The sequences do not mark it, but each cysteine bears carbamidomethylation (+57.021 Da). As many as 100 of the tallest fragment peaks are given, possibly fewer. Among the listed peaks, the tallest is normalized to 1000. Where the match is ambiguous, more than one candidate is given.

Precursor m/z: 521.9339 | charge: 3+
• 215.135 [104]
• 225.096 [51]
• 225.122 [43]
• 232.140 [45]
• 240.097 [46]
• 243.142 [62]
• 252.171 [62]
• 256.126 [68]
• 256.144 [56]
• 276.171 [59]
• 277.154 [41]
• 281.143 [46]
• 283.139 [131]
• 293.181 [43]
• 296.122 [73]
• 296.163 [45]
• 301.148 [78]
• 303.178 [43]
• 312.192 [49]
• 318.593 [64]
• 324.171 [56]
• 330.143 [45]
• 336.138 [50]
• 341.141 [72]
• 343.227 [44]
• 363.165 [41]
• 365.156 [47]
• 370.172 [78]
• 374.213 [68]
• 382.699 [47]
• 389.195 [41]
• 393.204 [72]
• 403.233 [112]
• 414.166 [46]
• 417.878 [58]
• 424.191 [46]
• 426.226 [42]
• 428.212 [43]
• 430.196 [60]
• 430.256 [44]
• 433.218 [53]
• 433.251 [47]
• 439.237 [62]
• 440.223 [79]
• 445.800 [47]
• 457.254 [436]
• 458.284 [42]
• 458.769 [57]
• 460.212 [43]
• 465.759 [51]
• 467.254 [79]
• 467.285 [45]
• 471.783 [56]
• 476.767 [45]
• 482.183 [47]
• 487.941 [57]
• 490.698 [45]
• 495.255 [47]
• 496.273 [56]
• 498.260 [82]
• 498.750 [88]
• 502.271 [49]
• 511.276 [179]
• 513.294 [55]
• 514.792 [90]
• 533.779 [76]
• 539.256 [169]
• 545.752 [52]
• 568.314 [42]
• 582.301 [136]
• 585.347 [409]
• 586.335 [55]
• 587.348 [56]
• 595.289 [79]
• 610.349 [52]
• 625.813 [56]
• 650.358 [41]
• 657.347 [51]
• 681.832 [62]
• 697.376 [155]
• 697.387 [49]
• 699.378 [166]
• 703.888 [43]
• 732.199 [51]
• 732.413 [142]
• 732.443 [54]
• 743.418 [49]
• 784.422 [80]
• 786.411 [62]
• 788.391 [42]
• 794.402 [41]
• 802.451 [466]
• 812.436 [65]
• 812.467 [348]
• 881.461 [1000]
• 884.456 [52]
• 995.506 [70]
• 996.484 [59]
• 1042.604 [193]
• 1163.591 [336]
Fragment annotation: 232.140 y2+, 256.144 y5++, 283.139 internal-PAN, 296.163 b3-H2O+, 303.178 y3+, 370.172 internal-SPAN, 374.213 y4+, 498.260 b5+, 511.276 y5+, 533.779 y11++, 582.301 y12++, 610.349 y6+, 625.813 y13++, 681.832 y14-NH3++, 697.376 y7+, 881.461 y9+, 995.506 y10+, 1163.591 y12+
Assignment: ALESPANPSSVHAAGR
Confidence in the match: 99%
Molecular formula: C65H106N22O23; Error: -0.2 ppm; Matched intensity: 29%; Bonds covered: 11 of 15; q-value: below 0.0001; Source protein: Cysteine desulfurase (CCNA_01941, A0A0H3CAQ6); Measured neutral mass: 1562.780 Da

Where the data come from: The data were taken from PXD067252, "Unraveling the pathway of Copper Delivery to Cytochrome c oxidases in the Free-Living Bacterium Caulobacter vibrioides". The sample is from Caulobacter vibrioides NA1000. Cleavage enzyme: trypsin. The peptides were measured on timsTOF Pro.